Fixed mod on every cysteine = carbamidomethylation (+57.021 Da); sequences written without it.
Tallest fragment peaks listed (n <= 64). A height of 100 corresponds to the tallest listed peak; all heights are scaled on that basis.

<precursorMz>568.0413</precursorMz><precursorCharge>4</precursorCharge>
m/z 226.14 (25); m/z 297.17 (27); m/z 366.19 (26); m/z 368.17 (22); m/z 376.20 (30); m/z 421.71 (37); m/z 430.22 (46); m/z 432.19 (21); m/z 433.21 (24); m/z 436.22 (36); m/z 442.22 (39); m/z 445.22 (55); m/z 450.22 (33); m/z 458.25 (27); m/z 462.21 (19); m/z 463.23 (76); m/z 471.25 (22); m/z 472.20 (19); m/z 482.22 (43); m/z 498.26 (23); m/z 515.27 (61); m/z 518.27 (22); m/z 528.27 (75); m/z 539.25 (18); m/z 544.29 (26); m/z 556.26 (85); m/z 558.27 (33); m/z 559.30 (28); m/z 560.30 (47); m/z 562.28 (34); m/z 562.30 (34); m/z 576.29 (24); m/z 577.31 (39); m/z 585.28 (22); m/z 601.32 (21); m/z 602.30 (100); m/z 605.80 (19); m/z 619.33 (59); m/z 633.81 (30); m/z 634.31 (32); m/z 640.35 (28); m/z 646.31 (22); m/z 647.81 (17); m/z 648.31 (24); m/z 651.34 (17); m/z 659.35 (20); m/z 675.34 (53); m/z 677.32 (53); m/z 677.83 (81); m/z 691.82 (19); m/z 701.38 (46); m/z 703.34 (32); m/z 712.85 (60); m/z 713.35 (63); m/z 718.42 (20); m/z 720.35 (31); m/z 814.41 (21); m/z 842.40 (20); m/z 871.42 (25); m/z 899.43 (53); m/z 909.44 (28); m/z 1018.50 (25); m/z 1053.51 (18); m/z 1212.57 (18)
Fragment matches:
- y6, 619.33
- y12^2+, 560.30
- b6, 442.22
- b8, 556.26
- b9, 703.34
- b10^2+, 430.22
- b15^2+, 647.81
- y4-17, 458.25
- y5-17, 515.27
- y6-18, 601.32
- y6-17, 602.30
- y7-17, 701.38
- b5-17, 368.17
- b7-17, 482.22
- b10-17, 842.40
- b10-17^2+, 421.71
- b11-17, 899.43
- b11-17^2+, 450.22
- a8, 528.27
- a9, 675.34
- b15^2+ M+1, 648.31
Best hit: GRGGGGGGFRGFSSGSAVVSGGSRR
P(correct): 90%
Modified residues: none
Molecular formula: C92H149N37O31
Theoretical neutral mass: 2268.1220 Da
Precursor error: +6.2 ppm
Explained intensity: 42%
Bonds covered: 7 of 24
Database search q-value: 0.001
From protein: Keratin, type II cytoskeletal 2 epidermal (KRT2, P35908)
Location: 11-35
Species: Homo sapiens
Precursor neutral mass: 2268.136 Da

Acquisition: Origin (species): Homo sapiens. Sample conditions: material: recombinant Sirt1; treatment: DSBU cross-linking; extract: AspN and trypsin digest. Enzyme: trypsin.